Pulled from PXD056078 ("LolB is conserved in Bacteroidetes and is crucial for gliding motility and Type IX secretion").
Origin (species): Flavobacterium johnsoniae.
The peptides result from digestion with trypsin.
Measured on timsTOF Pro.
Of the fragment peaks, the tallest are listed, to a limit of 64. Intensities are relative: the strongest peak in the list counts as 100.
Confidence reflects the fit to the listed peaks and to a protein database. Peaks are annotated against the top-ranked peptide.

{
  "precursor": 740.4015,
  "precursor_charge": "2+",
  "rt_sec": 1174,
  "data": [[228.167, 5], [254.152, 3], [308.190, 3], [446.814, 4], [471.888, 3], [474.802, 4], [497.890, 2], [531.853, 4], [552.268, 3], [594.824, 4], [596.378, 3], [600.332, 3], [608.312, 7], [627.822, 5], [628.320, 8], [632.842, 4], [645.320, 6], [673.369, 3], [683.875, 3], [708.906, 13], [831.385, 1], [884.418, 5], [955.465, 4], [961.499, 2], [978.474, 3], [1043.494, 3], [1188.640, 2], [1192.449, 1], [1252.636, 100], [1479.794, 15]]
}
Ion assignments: y5 608.31, y7 +FE 884.42, y8 +A 955.47, y11 +PIS 1252.64, b2 +VK 228.17, b6 596.38, y11-CH4SO 1188.64, prec 1479.79
Peptide: VKPISAFEADM(+15.99)KK (very likely, 90%)
Modifications: oxidation on M11 | Elemental formula: C66H110N16O20S | Precursor error: +5.5 ppm | Share of listed intensity explained: 62% | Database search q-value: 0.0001 | Protein: Basic amino acid/polyamine antiporter, APA family (SAMN05444388_11360, A0A1M5U9L9) | Location: 6-18